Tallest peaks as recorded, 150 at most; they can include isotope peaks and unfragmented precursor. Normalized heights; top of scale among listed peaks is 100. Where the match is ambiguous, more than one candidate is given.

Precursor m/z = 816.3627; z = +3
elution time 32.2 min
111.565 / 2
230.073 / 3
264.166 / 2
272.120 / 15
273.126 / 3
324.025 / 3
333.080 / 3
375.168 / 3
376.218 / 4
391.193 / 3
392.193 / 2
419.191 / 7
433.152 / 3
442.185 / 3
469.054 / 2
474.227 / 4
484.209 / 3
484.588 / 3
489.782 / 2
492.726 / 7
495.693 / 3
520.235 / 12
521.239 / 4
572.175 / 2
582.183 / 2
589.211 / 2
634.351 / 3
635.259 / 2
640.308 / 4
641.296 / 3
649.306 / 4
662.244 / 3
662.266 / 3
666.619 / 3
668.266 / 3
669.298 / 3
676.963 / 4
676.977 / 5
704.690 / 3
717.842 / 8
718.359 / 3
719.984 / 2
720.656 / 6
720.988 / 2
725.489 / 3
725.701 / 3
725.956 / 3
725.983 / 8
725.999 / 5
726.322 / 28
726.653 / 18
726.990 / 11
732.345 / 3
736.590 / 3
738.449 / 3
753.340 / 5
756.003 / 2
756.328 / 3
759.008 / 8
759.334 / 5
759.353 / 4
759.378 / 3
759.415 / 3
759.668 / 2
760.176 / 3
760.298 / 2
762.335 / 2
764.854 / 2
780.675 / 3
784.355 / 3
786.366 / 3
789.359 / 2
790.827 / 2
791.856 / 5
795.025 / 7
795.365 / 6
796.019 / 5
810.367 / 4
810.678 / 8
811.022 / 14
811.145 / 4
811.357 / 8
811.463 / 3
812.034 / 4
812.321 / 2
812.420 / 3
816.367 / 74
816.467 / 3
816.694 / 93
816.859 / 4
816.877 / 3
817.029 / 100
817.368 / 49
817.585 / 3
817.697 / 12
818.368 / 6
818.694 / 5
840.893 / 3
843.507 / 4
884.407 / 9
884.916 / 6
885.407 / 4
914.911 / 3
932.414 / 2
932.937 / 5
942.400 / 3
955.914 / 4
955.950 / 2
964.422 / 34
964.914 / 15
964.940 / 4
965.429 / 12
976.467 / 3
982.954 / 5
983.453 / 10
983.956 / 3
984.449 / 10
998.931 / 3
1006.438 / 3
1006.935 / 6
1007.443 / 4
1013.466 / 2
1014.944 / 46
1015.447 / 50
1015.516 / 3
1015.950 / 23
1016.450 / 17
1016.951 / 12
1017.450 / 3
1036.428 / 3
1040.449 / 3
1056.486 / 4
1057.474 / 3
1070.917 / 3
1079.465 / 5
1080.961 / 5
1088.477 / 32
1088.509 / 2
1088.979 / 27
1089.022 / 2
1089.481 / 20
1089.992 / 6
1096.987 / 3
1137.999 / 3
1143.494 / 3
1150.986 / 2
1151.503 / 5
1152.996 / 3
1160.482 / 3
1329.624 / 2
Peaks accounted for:
376.218,y3
492.726,y7(2+)
649.306,y10(2+)
717.842,y11(2+)
840.893,y13(2+)
884.407,y14(2+)
964.422,y15(2+)
1014.944,y16(2+)
1088.477,y17(2+)
725.983,y17(3+)
1137.999,y18(2+)
759.008,y18(3+)
272.120,b3
419.191,b4
520.235,b5
1036.428,b17(2+)
1150.986,b19(2+)
640.308,y10-H2O(2+)
955.914,y15-NH3(2+)
1006.438,y16-NH3(2+)
1056.486,y17-CH4SO(2+)
1079.465,y17-H2O(2+)
662.244,b6-H2O
391.193,a4
795.025,precursor-CH4SO(3+)
810.367,precursor-H2O(3+)
810.678,precursor-NH3(3+)
273.126,b3 iso1
521.239,b5 iso1
795.365,precursor-CH4SO(3+) iso1
884.916,y14(2+) iso1
1006.935,y16-NH3(2+) iso1
1007.443,y16-NH3(2+) iso2
1015.447,y16(2+) iso1
1015.950,y16(2+) iso2
1016.450,y16(2+) iso3
1088.979,y17(2+) iso1
1089.481,y17(2+) iso2
Leading candidate: GDVFTC[Carbamidomethyl]SVM[Oxidation]HEALH[Carbamidomethyl]NHYTQK (very low, 20%); alternatively GDVFTC[Carbamidomethyl]SVM[Oxidation]HEALHNH[Carbamidomethyl]YTQK (very low, 20%); alternatively something unlisted (low, 60%)
The doubt is over which residue is modified.
Observed mass: 2446.066 Da

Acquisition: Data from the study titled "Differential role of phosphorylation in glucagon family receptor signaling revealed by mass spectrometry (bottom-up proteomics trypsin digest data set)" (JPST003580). Source species: Homo sapiens. Sample conditions: strain: FreeStyle 293-F; material: cells; treatment: vehicle (DMSO); time: 10 min. Cleaved with trypsin.